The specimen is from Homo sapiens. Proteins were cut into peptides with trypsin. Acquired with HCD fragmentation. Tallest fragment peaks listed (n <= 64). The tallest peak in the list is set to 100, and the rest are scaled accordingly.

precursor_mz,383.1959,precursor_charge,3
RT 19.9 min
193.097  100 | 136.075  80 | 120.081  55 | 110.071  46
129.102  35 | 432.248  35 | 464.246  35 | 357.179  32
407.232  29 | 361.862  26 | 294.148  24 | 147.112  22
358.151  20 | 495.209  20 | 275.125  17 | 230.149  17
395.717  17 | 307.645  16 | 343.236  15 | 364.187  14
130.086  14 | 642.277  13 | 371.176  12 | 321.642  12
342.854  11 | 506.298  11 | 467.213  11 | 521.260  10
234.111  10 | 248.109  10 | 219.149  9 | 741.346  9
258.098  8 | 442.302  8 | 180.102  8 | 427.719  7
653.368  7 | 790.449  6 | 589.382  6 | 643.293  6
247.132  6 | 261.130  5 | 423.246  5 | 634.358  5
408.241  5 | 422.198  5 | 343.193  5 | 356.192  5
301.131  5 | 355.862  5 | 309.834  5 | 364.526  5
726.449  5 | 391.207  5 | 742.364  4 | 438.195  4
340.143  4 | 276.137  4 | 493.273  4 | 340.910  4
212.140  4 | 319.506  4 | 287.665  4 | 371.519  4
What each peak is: 110.071 H immonium; 120.081 F immonium; 129.102 y1-H2O; 130.086 y1-NH3; 136.075 Y immonium; 147.112 y1; 193.097 a2; 230.149 y2-CH4SO; 247.132 HH-CO internal; 248.109 b4(2+); 275.125 HH internal; 276.137 y2-H2O; 294.148 y2; 301.131 YH internal; 309.834 y7(3+); 321.642 b5(2+); 340.143 b3-H2O; 343.236 y3-CH4SO; 358.151 b3; 361.862 p-CH4SO(3+); 364.187 y8(3+); 371.176 b6(2+); 395.717 y6(2+); 407.232 y3; 427.719 b7(2+); 432.248 y7-CH4SO(2+); 442.302 y4-CH4SO; 464.246 y7(2+); 467.213 a4; 495.209 b4; 506.298 y4; 521.260 HHFV internal; 642.277 b5; 653.368 y5; 741.346 b6
Candidate: GYHHFVLM(+15.99)K
Reliability: confident
PTMs: oxidation on M8 | Precursor mass error: +1.2 ppm | Explained intensity: 79% | Backbone bonds with an ion: 8 of 8 | Observed mass: 1146.566 Da